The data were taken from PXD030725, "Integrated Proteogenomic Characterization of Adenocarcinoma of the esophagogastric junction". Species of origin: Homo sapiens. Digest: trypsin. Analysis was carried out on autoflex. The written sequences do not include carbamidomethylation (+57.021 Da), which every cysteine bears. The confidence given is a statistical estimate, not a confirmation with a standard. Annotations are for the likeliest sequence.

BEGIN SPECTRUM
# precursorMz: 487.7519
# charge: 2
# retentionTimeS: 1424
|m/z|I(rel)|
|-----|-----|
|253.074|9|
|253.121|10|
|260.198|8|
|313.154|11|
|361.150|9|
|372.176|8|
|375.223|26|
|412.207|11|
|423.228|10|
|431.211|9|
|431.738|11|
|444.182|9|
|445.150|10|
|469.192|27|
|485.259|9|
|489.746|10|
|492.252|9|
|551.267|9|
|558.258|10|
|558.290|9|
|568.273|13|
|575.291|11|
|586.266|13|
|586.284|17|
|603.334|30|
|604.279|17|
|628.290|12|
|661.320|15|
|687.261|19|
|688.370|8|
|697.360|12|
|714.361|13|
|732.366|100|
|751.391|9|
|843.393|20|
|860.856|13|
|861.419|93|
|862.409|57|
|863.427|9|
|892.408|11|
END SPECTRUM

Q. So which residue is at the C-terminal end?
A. Lysine, i.e. K.

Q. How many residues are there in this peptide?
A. Residue count: 8.

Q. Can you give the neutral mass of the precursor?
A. (m/z − 1.00728) × 2 = 973.489 Da.

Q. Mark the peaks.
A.
mz,ion
375.223,y3 +VEK
603.334,y5 +LD
861.419,y7 +EE
431.211,y7 2+
372.176,b3 +IEE
485.259,b4 +L
714.361,y6-H2O

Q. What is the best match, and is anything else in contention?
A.
* IEELDVEK (fairly confident, 95%)